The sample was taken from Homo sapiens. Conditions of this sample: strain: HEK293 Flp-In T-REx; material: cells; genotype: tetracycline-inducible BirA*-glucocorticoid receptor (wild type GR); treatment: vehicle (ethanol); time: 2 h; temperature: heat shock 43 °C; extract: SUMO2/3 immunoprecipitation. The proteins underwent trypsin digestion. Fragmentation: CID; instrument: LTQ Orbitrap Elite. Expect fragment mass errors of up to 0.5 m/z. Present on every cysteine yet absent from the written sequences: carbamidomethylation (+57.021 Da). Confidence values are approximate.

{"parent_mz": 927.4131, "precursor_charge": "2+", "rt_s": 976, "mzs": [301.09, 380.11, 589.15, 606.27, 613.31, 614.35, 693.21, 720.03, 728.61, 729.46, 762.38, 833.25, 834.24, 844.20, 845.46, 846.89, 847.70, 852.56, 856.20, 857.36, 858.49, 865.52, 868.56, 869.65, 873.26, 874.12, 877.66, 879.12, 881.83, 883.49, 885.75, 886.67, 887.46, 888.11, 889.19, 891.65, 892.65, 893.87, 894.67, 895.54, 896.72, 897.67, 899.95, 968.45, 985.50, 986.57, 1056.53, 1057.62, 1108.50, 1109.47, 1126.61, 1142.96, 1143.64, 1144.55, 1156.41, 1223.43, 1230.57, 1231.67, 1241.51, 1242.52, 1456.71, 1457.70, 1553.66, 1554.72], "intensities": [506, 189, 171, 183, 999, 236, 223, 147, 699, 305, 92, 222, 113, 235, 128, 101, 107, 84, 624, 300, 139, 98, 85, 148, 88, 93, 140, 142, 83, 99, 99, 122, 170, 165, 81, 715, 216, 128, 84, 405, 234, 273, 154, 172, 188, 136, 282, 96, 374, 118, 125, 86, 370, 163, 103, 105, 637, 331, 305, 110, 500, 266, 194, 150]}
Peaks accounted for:
301.09 → y3+
380.11 → b4-H2O+
606.27 → b6-H2O+
613.31 → y6+
614.35 → y6+ M+1
693.21 → b7-H2O+
728.61 → y14++ or y7+
968.45 → y9-NH3+
985.50 → y9+
986.57 → y9+ M+1
1056.53 → y10+
1057.62 → y10+ M+1
1108.50 → b11-H2O+
1126.61 → b11+ or y11-NH3+
1143.64 → y11+
1144.55 → y11+ M+1
1223.43 → b12-H2O+
1230.57 → y12+
1231.67 → y12+ M+1
1241.51 → b12+
1242.52 → b12+ M+1
1456.71 → y14+
1457.70 → y14+ M+1
1553.66 → b15+
1554.72 → b15+ M+1
Top candidate: EPGNPESSAQEDPSQPGK (99%)
Modifications: none
Chemical formula: C75H116N22O33
Calculated mass: 1852.8075 Da
Precursor mass error: +2.2 ppm
Intensity explained: 52%
Cleavages seen: 7 of 17
Observed mass: 1852.812 Da
Order not fixed by the main ion series: E1-N4, P5-E6, Q10-D12, P13-Q15, P16-K18